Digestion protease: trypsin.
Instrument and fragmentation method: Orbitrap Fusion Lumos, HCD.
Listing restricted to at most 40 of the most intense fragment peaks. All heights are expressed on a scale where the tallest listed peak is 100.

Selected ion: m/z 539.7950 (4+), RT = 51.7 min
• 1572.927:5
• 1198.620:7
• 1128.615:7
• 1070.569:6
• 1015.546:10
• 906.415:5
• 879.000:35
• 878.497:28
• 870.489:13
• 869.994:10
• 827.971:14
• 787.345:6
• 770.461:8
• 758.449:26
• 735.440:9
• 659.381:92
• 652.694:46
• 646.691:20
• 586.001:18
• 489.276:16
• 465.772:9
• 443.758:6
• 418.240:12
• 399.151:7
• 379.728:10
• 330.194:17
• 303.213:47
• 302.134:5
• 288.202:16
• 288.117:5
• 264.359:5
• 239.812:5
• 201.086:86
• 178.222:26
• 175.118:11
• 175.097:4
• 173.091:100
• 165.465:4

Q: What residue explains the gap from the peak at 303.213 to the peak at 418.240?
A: The observed gap, 115.027, agrees with the residue mass of aspartate (D), 115.027.

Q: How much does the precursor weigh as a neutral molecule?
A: From (m/z − 1.00728) × 4 we get 2155.151 Da.

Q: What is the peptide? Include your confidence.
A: {"AEAETDAVKLLEQVGLADKR": "near certain"}

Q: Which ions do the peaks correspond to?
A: 175.12 = y1, 303.21 = y2, 418.24 = y3, 489.28 = y4, 659.38 = y6, 330.19 = y6²⁺, 758.45 = y7, 379.73 = y7²⁺, 443.76 = y8²⁺, 1015.55 = y9, 770.46 = y14²⁺, 827.97 = y15²⁺, 878.50 = y16²⁺, 586.00 = y16³⁺, 652.69 = y18³⁺, 201.09 = b2, 787.35 = b8, 173.09 = a2, 288.12 = TDA internal, 302.13 = AET internal, 879.00 = y16²⁺ M+1

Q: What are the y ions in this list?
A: y1, y2, y3, y4, y6, y7, y8, y9, y14, y15, y16 and y18.

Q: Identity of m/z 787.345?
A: m/z 787.345 is due to b8, that is, the first 8 residues (AEAETDAV), charge 1+.